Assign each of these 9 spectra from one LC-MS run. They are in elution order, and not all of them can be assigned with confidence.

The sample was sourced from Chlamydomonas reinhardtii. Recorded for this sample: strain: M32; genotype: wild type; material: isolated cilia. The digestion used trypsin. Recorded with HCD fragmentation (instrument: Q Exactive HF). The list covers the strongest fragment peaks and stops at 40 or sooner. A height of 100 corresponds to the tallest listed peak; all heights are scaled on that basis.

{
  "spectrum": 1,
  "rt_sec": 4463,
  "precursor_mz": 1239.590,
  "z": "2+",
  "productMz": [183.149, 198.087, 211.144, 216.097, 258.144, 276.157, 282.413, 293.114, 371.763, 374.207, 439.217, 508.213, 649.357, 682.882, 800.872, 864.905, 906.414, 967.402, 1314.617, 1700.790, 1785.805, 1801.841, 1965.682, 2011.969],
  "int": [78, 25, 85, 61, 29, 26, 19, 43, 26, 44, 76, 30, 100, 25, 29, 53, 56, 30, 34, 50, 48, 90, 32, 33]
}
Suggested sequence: [+42.0106]-SSQYSESRPLHGSAAQTPLYEK 0.90
Modifications: acetylation on the N-terminus
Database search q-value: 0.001
Precursor neutral mass: 2477.165 Da
Peak annotations:
y5: 649.357
internal PL: 211.144
internal PL-CO: 183.149
y3: 439.217
internal SQ: 216.097
b17-H2O++: 906.414
b16++: 864.905
internal PLY: 374.207
internal YE: 293.114
b11: 1314.617
b4: 508.213
b8: 967.402
b15++: 800.872
y2-H2O: 258.144
y2: 276.157
internal SQ-H2O: 198.087

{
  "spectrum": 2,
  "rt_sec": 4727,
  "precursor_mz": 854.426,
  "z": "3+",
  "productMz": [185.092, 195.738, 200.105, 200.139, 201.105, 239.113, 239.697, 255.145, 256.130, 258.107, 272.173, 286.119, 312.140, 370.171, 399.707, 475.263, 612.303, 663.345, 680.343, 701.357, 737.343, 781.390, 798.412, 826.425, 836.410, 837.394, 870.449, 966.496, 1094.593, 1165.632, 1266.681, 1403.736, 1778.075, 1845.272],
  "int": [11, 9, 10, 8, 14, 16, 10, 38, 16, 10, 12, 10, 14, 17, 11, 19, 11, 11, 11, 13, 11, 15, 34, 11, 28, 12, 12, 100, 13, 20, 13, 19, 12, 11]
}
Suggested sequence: GPMTTAQEVGWHTAKPAPPETAQR 0.90
Modifications: none
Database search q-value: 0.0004
Precursor neutral mass: 2560.256 Da
Peak annotations:
y9: 966.496
y7: 798.412
y11: 1165.632
y13: 1403.736
y4: 475.263
internal HT: 239.113
y7-NH3: 781.390
y10: 1094.593
y6: 701.357
y12: 1266.681
y7++: 399.707
internal QE: 258.107
b3: 286.119
internal AQ: 200.105
internal AK: 200.139

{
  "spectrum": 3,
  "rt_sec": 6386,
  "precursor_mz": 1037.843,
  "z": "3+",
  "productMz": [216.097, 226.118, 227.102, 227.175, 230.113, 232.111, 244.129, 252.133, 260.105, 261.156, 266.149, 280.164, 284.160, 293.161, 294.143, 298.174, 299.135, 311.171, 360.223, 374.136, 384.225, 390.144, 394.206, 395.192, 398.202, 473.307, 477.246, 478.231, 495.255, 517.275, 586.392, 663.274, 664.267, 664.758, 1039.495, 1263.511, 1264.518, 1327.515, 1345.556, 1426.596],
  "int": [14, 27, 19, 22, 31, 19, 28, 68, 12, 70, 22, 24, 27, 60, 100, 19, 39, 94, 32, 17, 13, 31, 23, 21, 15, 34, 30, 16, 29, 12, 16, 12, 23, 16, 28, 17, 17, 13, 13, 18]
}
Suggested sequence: NPVTTVTQC[+57.0215]VPEM[+15.9949]SEHEANTNAVILVNK 0.60
Precursor neutral mass: 3110.507 Da
Peak annotations:
b3-NH3: 294.143
b3: 311.171
y2: 261.156
b3-H2O: 293.161
y4: 473.307
y3: 360.223
internal TQC[+57.0215]: 390.144
internal TQ: 230.113
b5-H2O: 495.255
y2-NH3: 244.129
internal PVT-H2O: 280.164
b4-H2O: 394.206
internal IL: 227.175
b4-NH3: 395.192
internal C[+57.0215]V-CO: 232.111
internal PE: 227.102
internal PVT: 298.174
internal PEM[+15.9949]: 374.136
y5: 586.392
internal NT: 216.097
internal C[+57.0215]V: 260.105

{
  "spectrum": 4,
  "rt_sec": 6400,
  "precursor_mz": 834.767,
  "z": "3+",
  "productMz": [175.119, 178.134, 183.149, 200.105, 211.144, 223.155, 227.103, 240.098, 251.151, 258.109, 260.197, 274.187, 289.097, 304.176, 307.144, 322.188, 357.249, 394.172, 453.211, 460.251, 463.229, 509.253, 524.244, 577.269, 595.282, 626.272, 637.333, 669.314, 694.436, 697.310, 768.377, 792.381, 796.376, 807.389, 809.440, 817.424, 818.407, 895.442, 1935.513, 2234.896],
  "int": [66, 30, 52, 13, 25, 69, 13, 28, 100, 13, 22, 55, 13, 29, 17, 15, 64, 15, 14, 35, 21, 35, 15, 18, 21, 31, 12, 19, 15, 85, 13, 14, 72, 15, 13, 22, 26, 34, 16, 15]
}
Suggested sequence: HLASC[+57.0215]GAVVSAEQQAALDHSIPIK 0.90
Modifications: carbamidomethylation on C5
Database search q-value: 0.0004
Precursor neutral mass: 2501.279 Da
Peak annotations:
b2: 251.151
b7: 697.310
b8: 796.376
a2: 223.155
y3: 357.249
internal IP-CO: 183.149
b9: 895.442
b6: 626.272
b3-H2O: 304.176
internal EQ-H2O: 240.098
internal IP: 211.144
y2: 260.197
a7: 669.314
b3: 322.188
internal LDHS: 453.211
internal EQ: 258.109
internal QA: 200.105
a8: 768.377
internal C[+57.0215]GA: 289.097

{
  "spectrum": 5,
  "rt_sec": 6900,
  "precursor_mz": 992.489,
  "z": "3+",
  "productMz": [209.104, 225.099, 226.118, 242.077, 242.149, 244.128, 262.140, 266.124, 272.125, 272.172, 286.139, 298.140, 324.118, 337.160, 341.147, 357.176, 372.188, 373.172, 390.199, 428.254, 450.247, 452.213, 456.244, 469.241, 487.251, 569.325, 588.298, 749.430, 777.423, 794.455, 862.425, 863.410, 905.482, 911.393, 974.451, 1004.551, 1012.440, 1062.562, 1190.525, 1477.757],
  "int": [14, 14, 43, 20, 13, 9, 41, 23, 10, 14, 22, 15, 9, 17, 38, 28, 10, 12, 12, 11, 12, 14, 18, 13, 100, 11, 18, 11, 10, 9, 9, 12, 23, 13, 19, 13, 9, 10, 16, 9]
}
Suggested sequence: ALGDVLAHQVGVTSEPDHSTMELTPQDK 0.90
Modifications: none
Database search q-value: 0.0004
Precursor neutral mass: 2974.445 Da
Peak annotations:
y4: 487.251
internal PQ: 226.118
y2: 262.140
internal PQD: 341.147
b4: 357.176
internal HQ: 266.124
b9: 905.482
y5-NH3++: 286.139
y5: 588.298
b5: 456.244
internal AHQ: 337.160
internal AH: 209.104
internal HS: 225.099
y4-H2O: 469.241
b10: 1004.551
b3: 242.149
y3-NH3: 373.172
y3: 390.199
internal LAHQ: 450.247
a8: 749.430
b6: 569.325
y3-H2O: 372.188
internal GDV: 272.125
b8: 777.423
b15: 1477.757
y4++: 244.128

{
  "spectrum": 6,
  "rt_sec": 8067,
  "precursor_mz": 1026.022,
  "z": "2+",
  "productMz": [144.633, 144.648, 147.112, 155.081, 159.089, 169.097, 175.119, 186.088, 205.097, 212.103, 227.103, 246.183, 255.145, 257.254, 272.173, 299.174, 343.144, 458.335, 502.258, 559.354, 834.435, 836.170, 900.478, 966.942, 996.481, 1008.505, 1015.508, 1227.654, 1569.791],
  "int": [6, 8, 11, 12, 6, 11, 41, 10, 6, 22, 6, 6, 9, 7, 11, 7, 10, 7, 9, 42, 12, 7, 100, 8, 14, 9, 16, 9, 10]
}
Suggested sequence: GGAAAGPPGGMLVDPEDGILTR 0.90
Modifications: none
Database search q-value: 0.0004
Precursor neutral mass: 2050.029 Da
Peak annotations:
y8: 900.478
y5: 559.354
y1: 175.119
internal PGG: 212.103
y9: 1015.508
internal GP: 155.081
y15: 1569.791
internal PGGM: 343.144
b3: 186.088
y11: 1227.654
internal PE: 227.103

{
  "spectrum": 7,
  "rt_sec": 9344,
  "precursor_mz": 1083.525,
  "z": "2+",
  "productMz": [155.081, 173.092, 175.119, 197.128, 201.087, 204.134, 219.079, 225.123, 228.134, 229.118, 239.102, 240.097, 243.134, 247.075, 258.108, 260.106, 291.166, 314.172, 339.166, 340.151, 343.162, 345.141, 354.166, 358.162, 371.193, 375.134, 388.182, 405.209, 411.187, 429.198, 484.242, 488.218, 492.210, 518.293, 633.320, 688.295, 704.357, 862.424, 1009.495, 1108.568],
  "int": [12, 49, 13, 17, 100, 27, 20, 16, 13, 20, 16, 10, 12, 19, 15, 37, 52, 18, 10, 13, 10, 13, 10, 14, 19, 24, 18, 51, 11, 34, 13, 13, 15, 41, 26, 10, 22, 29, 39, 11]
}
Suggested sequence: AELDMQLEQVFGTADLNSGK 0.99
Modifications: none
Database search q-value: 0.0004
Precursor neutral mass: 2165.035 Da
Peak annotations:
b2: 201.087
y3: 291.166
y4: 405.209
a2: 173.092
y5: 518.293
y10: 1009.495
internal MQ: 260.106
b4: 429.198
y9: 862.424
y2: 204.134
y6: 633.320
internal DMQ: 375.134
y7: 704.357
internal DM-CO: 219.079
internal LD: 229.118
internal QLE: 371.193
internal DM: 247.075
y4-NH3: 388.182
b3: 314.172
internal EL-H2O: 225.123
internal EQ: 258.108
internal ELD: 358.162
internal GTAD: 345.141
internal ELD-H2O: 340.151
internal LDMQ: 488.218
internal QV: 228.134
internal EL: 243.134
y11: 1108.568
b4-H2O: 411.187
internal DLN: 343.162
internal EQ-H2O: 240.097
b6: 688.295

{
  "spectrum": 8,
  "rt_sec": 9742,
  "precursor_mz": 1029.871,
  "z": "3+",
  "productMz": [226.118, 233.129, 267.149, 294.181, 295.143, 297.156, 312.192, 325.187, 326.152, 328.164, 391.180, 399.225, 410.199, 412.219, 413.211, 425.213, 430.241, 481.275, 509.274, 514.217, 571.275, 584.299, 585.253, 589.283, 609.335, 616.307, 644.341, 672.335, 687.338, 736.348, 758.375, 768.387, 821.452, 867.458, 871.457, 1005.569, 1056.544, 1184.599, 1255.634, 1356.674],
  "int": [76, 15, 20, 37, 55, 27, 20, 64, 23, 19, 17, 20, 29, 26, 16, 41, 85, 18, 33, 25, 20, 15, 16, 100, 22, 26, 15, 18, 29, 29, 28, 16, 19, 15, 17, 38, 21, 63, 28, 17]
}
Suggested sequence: LAPAGAQPSVLPPMMGAAATAGANALAAGEPSAR 0.90
Modifications: none
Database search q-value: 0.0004
Precursor neutral mass: 3086.591 Da
Peak annotations:
y4: 430.241
internal PAG: 226.118
y13: 1184.599
internal PAGAQ: 425.213
b11: 1005.569
y7: 687.338
y8: 758.375
y14: 1255.634
internal AQP: 297.156
y6: 616.307
internal QPSV: 412.219
internal PPMMG: 514.217
internal PPM: 326.152
b7: 609.335
y11: 1056.544
b6: 481.275
y9: 871.457
y15: 1356.674
internal PPMMGA: 585.253
y4-NH3: 413.211
y13-NH3++: 584.299

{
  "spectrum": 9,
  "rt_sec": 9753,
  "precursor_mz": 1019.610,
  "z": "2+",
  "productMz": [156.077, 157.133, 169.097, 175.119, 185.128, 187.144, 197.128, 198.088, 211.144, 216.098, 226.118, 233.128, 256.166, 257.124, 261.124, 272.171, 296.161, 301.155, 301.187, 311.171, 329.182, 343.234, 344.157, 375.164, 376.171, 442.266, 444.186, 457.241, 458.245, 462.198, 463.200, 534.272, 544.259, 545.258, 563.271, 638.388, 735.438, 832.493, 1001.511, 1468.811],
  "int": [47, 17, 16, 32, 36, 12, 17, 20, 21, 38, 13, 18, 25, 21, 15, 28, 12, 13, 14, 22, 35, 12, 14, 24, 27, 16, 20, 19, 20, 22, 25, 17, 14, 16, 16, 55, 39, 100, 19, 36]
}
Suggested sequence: NTLLLDAGPLVVPPPPTPVK 0.90
Modifications: none
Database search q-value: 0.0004
Precursor neutral mass: 2037.205 Da
Peak annotations:
y8: 832.493
y6: 638.388
y7: 735.438
b2: 216.098
b3: 329.182
b3-H2O: 311.171
b2-H2O: 198.088
b4: 442.266
a3: 301.187
internal AGP: 226.118
internal PPT: 296.161
y3: 343.234